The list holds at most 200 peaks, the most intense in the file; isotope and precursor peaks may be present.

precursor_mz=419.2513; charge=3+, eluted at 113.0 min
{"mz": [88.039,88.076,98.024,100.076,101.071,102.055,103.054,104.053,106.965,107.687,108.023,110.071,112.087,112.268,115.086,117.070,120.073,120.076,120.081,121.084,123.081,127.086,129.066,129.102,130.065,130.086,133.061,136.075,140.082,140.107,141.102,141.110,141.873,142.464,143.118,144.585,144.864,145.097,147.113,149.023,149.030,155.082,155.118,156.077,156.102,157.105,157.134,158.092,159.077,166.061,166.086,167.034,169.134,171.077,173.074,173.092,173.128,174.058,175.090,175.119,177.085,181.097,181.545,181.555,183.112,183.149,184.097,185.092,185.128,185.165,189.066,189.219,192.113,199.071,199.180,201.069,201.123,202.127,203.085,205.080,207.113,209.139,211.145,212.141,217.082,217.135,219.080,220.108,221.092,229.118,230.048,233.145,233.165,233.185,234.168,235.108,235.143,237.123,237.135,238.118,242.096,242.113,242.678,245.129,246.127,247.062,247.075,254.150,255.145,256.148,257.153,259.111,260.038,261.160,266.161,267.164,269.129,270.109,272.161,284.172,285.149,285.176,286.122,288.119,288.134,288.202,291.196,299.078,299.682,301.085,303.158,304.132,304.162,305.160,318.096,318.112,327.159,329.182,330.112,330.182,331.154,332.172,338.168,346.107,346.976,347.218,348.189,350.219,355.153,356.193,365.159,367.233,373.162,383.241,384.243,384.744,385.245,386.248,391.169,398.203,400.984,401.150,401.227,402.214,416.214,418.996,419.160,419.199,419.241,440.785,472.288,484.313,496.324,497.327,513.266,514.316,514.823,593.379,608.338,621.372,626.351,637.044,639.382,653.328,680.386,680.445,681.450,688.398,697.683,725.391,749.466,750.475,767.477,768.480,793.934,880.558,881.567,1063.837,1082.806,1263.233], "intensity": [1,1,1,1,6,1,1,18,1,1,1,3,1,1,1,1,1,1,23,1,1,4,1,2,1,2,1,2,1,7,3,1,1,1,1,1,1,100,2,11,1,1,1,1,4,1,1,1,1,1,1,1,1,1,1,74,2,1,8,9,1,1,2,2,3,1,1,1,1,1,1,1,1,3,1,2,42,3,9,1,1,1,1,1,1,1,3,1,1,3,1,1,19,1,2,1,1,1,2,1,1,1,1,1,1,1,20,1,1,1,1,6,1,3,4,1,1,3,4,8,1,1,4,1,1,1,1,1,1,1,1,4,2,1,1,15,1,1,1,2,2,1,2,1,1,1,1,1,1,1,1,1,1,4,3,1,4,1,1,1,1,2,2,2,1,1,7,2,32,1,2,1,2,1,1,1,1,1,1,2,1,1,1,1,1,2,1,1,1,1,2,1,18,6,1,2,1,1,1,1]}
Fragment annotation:
88.039 → a_1
110.071 → H immonium
120.081 → F immonium
121.084 → F immonium 13C
129.102 → y_1-18
130.086 → y_1-17
147.113 → y_1
201.123 → a_2
202.127 → a_2 13C
229.118 → b_2
266.161 → y_2-18
267.164 → y_2-18 13C
284.172 → y_2
285.176 → y_2 13C
348.189 → a_3
350.219 → internal-IVH
367.233 → internal-ISK(prop)-18
383.241 → y_3
385.245 → internal-ISK(prop)
386.248 → internal-ISK(prop) 13C
440.785 → y_7^2
484.313 → internal-SK(prop)IV
496.324 → y_4
497.327 → y_4 13C
514.316 → y_8^2
514.823 → y_8^2 13C
680.445 → y_5
681.450 → y_5 13C
749.466 → y_6-18
750.475 → y_6-18 13C
767.477 → y_6
768.480 → y_6 13C
880.558 → y_7
881.567 → y_7 13C
Interpretation: DIFISK(prop)IVHK (0.75)

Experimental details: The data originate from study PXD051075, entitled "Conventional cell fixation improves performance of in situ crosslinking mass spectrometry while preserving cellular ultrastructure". The study's record names Escherichia coli and Homo sapiens. Experimental condition: strain: A549; material: cells; treatment: 4% formaldehyde fixation; dose: 1 mM labeling reagent; time: 30 min labeling; medium: Ham's F-12K with 10% FBS. The peptides come from proteins digested with trypsin. Recorded with HCD fragmentation (instrument: Orbitrap Eclipse).